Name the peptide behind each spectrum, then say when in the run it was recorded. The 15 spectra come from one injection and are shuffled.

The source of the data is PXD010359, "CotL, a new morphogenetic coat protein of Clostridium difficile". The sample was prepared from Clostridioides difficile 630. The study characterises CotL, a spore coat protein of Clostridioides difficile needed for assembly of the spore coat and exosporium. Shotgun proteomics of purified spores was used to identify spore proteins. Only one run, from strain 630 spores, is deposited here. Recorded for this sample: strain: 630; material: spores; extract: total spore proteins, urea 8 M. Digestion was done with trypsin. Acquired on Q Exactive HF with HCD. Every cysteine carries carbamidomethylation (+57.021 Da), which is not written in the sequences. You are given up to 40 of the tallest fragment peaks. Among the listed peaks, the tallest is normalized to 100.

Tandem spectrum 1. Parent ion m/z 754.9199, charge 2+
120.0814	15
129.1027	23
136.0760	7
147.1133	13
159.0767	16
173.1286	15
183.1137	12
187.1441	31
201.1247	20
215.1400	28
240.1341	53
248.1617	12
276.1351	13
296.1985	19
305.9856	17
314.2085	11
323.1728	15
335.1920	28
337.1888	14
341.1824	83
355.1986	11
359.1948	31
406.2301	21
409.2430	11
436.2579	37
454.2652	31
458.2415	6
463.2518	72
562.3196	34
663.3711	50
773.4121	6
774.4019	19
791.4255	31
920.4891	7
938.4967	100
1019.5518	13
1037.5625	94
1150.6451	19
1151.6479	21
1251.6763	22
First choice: GTVTIVFQTVGASTK
Confidence: near certain, 99%
Marked peaks: 120.0814 imm(F), 129.1027 y1-H2O, 147.1133 y1, 159.0767 b2, 173.1286 int(TV-CO), 183.1137 int(TV-H2O), 187.1441 int(TI-CO), 201.1247 int(TV), 215.1400 int(TI), 240.1341 b3-H2O, 248.1617 y2, 276.1351 int(FQ), 296.1985 int(VTI-H2O), 314.2085 int(VTI), 335.1920 y3, 341.1824 b4-H2O, 359.1948 b4, 406.2301 y4, 454.2652 b5-H2O, 463.2518 y5, 562.3196 y6, 663.3711 y7, 773.4121 y8-H2O, 774.4019 y8-NH3, 791.4255 y8, 920.4891 y9-H2O, 938.4967 y9, 1019.5518 y10-H2O, 1037.5625 y10, 1150.6451 y11, 1151.6479 y11 13C
Elution time: 72.3 minutes

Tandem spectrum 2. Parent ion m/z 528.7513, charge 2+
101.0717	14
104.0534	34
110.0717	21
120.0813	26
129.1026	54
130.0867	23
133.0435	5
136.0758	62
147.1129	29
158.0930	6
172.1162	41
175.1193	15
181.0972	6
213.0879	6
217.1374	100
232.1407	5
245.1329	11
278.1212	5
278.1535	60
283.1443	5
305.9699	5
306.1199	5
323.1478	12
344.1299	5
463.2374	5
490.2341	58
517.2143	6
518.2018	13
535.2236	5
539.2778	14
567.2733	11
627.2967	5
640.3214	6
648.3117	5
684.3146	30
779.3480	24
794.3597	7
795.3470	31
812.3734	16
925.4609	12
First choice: MLQGHPDMK
Confidence: near certain, 99%
Marked peaks: 101.0717 imm(Q), 104.0534 imm(M), 110.0717 imm(H), 129.1026 y1-H2O, 130.0867 y1-NH3, 147.1129 y1, 213.0879 int(PD), 217.1374 a2, 245.1329 b2, 278.1535 y2, 323.1478 int(QGH), 344.1299 int(PDM), 463.2374 y8 2+, 490.2341 y4, 539.2778 a5, 567.2733 b5, 627.2967 y5, 684.3146 y6, 779.3480 b7, 794.3597 y7-H2O, 795.3470 y7-NH3, 812.3734 y7, 925.4609 y8
Elution time: 20.0 minutes

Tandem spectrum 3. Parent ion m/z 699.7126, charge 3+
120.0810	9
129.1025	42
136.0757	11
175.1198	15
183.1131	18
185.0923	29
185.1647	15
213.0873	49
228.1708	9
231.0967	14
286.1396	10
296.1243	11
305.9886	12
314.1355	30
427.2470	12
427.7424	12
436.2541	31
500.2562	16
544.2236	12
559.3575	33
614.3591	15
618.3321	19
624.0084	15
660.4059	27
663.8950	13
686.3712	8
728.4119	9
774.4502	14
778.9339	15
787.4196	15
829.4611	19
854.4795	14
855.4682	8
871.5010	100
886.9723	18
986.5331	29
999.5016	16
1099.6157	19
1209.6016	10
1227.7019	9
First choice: QVPDTTEVKLDPNTGTLIR
Confidence: near certain, 99%
Marked peaks: 175.1198 y1, 185.0923 int(PD-CO), 213.0873 int(PD), 228.1708 int(VK), 231.0967 int(TE), 296.1243 int(PDT-H2O), 314.1355 int(PDT), 427.2470 y8-H2O 2+, 427.7424 y8-NH3 2+, 436.2541 y8 2+, 544.2236 int(PDTTE), 559.3575 y5, 614.3591 y11 2+, 660.4059 y6, 663.8950 y12 2+, 728.4119 y13 2+, 774.4502 y7, 778.9339 y14 2+, 829.4611 y15 2+, 854.4795 y8-NH3, 871.5010 y8, 886.9723 y16 2+, 986.5331 y9, 1099.6157 y10, 1209.6016 b11-NH3, 1227.7019 y11
Elution time: 77.3 minutes

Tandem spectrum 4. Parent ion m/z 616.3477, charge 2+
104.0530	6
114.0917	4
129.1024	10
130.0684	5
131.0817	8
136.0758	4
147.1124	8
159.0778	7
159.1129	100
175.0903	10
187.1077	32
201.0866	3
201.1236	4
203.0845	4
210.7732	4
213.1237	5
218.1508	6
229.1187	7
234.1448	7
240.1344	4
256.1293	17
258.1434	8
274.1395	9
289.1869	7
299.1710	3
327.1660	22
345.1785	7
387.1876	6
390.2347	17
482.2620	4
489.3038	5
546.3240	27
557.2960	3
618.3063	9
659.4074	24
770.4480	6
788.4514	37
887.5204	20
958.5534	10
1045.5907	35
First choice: SVSAVELGVTAAK
Confidence: near certain, 99%
Marked peaks: 129.1024 y1-H2O, 131.0817 int(SA-CO), 147.1124 y1, 159.0778 int(SA), 159.1129 a2, 187.1077 b2, 201.1236 y2-NH3, 218.1508 y2, 229.1187 int(VE), 240.1344 int(VSA-H2O), 256.1293 b3-H2O, 258.1434 int(VSA), 274.1395 b3, 289.1869 y3, 327.1660 b4-H2O, 345.1785 b4, 387.1876 int(SAVE), 390.2347 y4, 489.3038 y5, 546.3240 y6, 659.4074 y7, 770.4480 y8-H2O, 788.4514 y8, 887.5204 y9, 958.5534 y10, 1045.5907 y11
Elution time: 51.0 minutes

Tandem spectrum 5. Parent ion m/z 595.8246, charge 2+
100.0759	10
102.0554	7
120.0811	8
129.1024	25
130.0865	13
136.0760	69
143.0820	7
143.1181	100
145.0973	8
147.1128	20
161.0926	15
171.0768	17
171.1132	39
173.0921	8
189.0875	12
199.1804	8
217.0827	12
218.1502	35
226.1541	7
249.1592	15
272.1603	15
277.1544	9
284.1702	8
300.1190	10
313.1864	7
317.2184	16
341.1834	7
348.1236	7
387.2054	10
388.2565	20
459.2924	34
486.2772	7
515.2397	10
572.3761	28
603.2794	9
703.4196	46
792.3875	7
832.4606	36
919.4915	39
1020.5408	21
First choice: GLTSEMIAAVAK
Confidence: near certain, 99%
Marked peaks: 102.0554 imm(E), 129.1024 y1-H2O, 130.0865 y1-NH3, 143.0820 int(AA), 143.1181 a2, 147.1128 y1, 161.0926 int(TS-CO), 171.0768 int(TS-H2O), 171.1132 b2, 189.0875 int(TS), 217.0827 int(SE), 218.1502 y2, 272.1603 b3, 313.1864 int(AAVA), 317.2184 y3, 341.1834 b4-H2O, 348.1236 int(SEM), 387.2054 int(MIAA), 388.2565 y4, 459.2924 y5, 572.3761 y6, 703.4196 y7, 832.4606 y8, 919.4915 y9, 1020.5408 y10
Elution time: 68.7 minutes

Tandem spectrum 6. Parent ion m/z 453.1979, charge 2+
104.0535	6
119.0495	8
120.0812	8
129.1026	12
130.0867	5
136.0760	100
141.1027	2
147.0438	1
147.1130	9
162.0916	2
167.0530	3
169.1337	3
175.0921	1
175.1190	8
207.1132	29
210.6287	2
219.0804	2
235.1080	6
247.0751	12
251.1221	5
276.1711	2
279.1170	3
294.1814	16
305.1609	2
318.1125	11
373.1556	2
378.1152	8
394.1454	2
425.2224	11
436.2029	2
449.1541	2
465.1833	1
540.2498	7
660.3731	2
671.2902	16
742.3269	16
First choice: YAMDMFK
Confidence: near certain, 99%
Marked peaks: 104.0535 imm(M), 120.0812 imm(F), 129.1026 y1-H2O, 130.0867 y1-NH3, 136.0760 imm(Y), 147.1130 y1, 207.1132 a2, 219.0804 int(MD-CO), 235.1080 b2, 247.0751 int(MD), 251.1221 int(MF-CO), 276.1711 y2-H2O, 279.1170 int(MF), 294.1814 y2, 318.1125 int(AMD), 378.1152 int(MDM), 394.1454 int(DMF), 425.2224 y3, 449.1541 int(AMDM), 540.2498 y4, 671.2902 y5, 742.3269 y6
Elution time: 54.4 minutes

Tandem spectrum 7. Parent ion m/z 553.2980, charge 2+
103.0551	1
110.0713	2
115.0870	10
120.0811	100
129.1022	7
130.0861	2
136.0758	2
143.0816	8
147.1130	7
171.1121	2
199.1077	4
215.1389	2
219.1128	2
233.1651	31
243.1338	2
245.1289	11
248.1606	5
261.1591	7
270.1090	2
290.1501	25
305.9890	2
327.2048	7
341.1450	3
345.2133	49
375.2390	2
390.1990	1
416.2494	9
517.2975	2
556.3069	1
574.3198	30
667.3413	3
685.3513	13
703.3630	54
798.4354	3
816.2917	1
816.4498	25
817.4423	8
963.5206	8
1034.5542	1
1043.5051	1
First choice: AAFIEGTAPTK
Confidence: near certain, 99%
Marked peaks: 115.0870 a2, 120.0811 imm(F), 129.1022 y1-H2O, 130.0861 y1-NH3, 143.0816 b2, 147.1130 y1, 171.1121 int(PT-CO), 199.1077 int(PT), 215.1389 int(IE-CO), 219.1128 int(AF), 233.1651 int(FI-CO), 243.1338 int(IE), 248.1606 y2, 261.1591 int(FI), 290.1501 b3, 327.2048 y3-H2O, 345.2133 y3, 416.2494 y4, 517.2975 y5, 556.3069 y6-H2O, 574.3198 y6, 685.3513 y7-H2O, 703.3630 y7, 798.4354 y8-H2O, 816.4498 y8, 963.5206 y9, 1034.5542 y10
Elution time: 38.9 minutes

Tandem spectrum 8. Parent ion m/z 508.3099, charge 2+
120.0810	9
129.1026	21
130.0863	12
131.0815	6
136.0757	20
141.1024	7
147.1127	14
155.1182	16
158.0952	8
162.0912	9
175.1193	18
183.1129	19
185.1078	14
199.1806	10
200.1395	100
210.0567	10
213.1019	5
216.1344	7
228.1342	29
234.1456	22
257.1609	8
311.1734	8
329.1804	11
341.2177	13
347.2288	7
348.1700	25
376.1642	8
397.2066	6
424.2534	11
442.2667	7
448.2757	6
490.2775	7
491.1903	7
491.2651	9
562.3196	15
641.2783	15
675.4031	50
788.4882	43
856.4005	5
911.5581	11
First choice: NLILNTLSK
Confidence: near certain, 99%
Marked peaks: 129.1026 y1-H2O, 130.0863 y1-NH3, 147.1127 y1, 200.1395 a2, 216.1344 y2-H2O, 228.1342 b2, 234.1456 y2, 311.1734 int(LNT-H2O), 329.1804 int(LNT), 341.2177 b3, 347.2288 y3, 442.2667 int(ILNT), 448.2757 y4, 562.3196 y5, 675.4031 y6, 788.4882 y7
Elution time: 60.6 minutes

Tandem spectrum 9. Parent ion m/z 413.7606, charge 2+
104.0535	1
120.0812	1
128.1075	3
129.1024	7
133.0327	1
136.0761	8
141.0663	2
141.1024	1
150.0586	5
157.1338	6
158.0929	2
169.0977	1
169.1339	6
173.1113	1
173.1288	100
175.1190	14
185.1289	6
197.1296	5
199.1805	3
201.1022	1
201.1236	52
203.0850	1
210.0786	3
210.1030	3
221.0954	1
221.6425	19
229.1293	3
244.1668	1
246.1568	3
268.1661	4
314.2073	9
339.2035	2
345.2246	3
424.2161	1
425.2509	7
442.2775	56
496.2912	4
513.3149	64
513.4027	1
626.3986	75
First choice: SLIAPVAR
Confidence: near certain, 99%
Marked peaks: 141.1024 int(AP-CO), 157.1338 int(IA-CO), 158.0929 y1-NH3, 169.0977 int(AP), 169.1339 int(PV-CO), 173.1288 a2, 175.1190 y1, 185.1289 int(IA), 197.1296 int(PV), 201.1236 b2, 221.6425 y4 2+, 229.1293 y2-NH3, 246.1568 y2, 268.1661 int(APV), 314.2073 b3, 339.2035 int(APVA), 345.2246 y3, 425.2509 y4-NH3, 442.2775 y4, 496.2912 y5-NH3, 513.3149 y5, 626.3986 y6
Elution time: 43.8 minutes

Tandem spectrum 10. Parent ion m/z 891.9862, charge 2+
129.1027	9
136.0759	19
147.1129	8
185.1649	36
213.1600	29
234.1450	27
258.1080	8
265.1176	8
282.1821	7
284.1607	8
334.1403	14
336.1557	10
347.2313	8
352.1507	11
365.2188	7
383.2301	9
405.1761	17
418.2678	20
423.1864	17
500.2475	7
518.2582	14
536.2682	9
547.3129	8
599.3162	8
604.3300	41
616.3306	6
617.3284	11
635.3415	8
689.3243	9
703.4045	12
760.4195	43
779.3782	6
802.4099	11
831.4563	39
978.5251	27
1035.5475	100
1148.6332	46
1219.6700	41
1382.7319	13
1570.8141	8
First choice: VLSTYALGFAGVGEAISK
Confidence: near certain, 99%
Marked peaks: 129.1027 y1-H2O, 136.0759 imm(Y), 147.1129 y1, 185.1649 a2, 213.1600 b2, 234.1450 y2, 258.1080 int(GEA), 265.1176 int(TY), 282.1821 b3-H2O, 334.1403 int(STY-H2O), 336.1557 int(TYA), 347.2313 y3, 352.1507 int(STY), 383.2301 b4-H2O, 418.2678 y4, 423.1864 int(STYA), 547.3129 y5, 604.3300 y6, 617.3284 b6-H2O, 635.3415 b6, 703.4045 y7, 760.4195 y8, 831.4563 y9, 978.5251 y10, 1035.5475 y11, 1148.6332 y12, 1219.6700 y13, 1382.7319 y14, 1570.8141 y16
Elution time: 88.1 minutes

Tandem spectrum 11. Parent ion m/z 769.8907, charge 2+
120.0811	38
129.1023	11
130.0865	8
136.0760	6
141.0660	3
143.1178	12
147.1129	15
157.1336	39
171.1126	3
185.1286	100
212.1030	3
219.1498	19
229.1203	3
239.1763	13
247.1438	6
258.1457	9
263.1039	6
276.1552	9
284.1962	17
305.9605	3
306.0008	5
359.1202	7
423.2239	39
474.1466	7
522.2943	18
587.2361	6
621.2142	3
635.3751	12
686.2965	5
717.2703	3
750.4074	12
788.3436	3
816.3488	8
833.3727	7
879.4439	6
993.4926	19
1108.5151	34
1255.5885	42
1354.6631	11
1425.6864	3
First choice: IAVFDNEDLVFEK
Confidence: near certain, 99%
Marked peaks: 120.0811 imm(F), 129.1023 y1-H2O, 130.0865 y1-NH3, 143.1178 int(AV-CO), 147.1129 y1, 157.1336 a2, 171.1126 int(AV), 185.1286 b2, 219.1498 int(VF-CO), 229.1203 int(DL), 247.1438 int(VF), 258.1457 y2-H2O, 263.1039 int(FD), 276.1552 y2, 284.1962 b3, 359.1202 int(DNE), 423.2239 y3, 474.1466 int(DNED), 522.2943 y4, 635.3751 y5, 750.4074 y6, 879.4439 y7, 993.4926 y8, 1108.5151 y9, 1255.5885 y10, 1354.6631 y11, 1425.6864 y12
Elution time: 82.0 minutes

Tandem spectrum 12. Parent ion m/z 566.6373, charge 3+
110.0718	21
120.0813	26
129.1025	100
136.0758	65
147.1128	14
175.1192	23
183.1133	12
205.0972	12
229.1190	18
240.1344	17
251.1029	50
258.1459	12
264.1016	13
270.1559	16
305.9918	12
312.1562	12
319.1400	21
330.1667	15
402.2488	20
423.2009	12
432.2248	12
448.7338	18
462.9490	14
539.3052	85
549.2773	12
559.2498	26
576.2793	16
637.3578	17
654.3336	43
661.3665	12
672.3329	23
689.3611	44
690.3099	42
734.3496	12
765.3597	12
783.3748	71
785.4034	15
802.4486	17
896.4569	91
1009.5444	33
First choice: KEFGNLLLEDHNIR
Confidence: near certain, 99%
Marked peaks: 110.0718 imm(H), 120.0813 imm(F), 175.1192 y1, 205.0972 int(FG), 240.1344 b2-H2O, 258.1459 b2, 270.1559 y4 2+, 319.1400 int(FGN), 402.2488 y3, 432.2248 int(FGNL), 448.7338 y7 2+, 539.3052 y4, 559.2498 b5-NH3, 576.2793 b5, 654.3336 y5, 661.3665 a6, 672.3329 b6-NH3, 689.3611 b6, 765.3597 y6-H2O, 783.3748 y6, 785.4034 y13 2+, 802.4486 b7, 896.4569 y7, 1009.5444 y8
Elution time: 53.2 minutes

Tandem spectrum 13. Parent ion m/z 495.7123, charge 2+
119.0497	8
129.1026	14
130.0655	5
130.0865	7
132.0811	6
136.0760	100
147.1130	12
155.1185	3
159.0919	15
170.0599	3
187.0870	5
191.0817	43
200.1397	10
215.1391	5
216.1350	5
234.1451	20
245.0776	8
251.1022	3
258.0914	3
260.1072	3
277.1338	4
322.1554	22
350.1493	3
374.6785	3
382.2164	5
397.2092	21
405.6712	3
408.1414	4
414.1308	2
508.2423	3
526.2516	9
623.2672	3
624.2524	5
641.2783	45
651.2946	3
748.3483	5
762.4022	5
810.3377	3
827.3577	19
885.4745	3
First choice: YWDEYSK
Confidence: near certain, 99%
Marked peaks: 129.1026 y1-H2O, 130.0865 y1-NH3, 136.0760 imm(Y), 147.1130 y1, 159.0919 imm(W), 216.1350 y2-H2O, 234.1451 y2, 245.0776 int(DE), 251.1022 int(YS), 322.1554 a2, 350.1493 b2, 397.2092 y3, 405.6712 y6-NH3 2+, 408.1414 int(DEY), 508.2423 y4-H2O, 526.2516 y4, 623.2672 y5-H2O, 624.2524 y5-NH3, 641.2783 y5, 810.3377 y6-NH3, 827.3577 y6
Elution time: 30.9 minutes

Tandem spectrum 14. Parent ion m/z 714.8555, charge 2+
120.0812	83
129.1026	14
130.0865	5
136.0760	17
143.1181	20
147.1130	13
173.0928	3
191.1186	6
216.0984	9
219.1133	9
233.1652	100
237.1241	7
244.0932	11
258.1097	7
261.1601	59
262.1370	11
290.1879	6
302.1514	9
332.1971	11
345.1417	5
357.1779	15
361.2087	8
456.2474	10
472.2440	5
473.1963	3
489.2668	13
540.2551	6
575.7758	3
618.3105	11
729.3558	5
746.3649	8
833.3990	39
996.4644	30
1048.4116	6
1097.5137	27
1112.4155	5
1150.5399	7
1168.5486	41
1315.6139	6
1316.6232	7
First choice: IFATYSQEQVDK
Confidence: near certain, 99%
Marked peaks: 120.0812 imm(F), 129.1026 y1-H2O, 130.0865 y1-NH3, 136.0760 imm(Y), 147.1130 y1, 173.0928 int(AT), 191.1186 int(FA-CO), 216.0984 int(SQ), 219.1133 int(FA), 233.1652 a2, 258.1097 int(QE), 261.1601 b2, 262.1370 y2, 332.1971 b3, 345.1417 int(SQE), 357.1779 int(EQV), 361.2087 y3, 472.2440 y4-NH3, 473.1963 int(SQEQ), 489.2668 y4, 540.2551 y9-H2O 2+, 575.7758 y10-H2O 2+, 618.3105 y5, 746.3649 y6, 833.3990 y7, 996.4644 y8, 1097.5137 y9, 1150.5399 b10-NH3, 1168.5486 y10, 1315.6139 y11, 1316.6232 y11 13C
Elution time: 41.3 minutes

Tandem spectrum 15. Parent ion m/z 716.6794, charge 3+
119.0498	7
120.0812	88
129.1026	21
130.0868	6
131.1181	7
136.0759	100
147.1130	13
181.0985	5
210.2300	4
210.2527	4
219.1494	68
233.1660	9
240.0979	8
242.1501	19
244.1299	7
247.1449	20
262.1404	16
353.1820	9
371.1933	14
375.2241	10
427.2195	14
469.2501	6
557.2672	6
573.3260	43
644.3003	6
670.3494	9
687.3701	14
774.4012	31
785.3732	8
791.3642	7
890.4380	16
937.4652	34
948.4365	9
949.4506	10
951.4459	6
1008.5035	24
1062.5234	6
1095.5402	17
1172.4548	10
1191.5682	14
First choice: VFGTDKGANYSAYSNPTIDK
Confidence: near certain, 99%
Marked peaks: 120.0812 imm(F), 129.1026 y1-H2O, 130.0868 y1-NH3, 136.0759 imm(Y), 147.1130 y1, 219.1494 a2, 244.1299 y2-H2O, 247.1449 b2, 262.1404 y2, 353.1820 b7 2+, 375.2241 y3, 427.2195 int(PTID), 573.3260 y5, 687.3701 y6, 774.4012 y7, 890.4380 b9, 937.4652 y8, 951.4459 y18 2+, 1008.5035 y9, 1095.5402 y10
Elution time: 46.6 minutes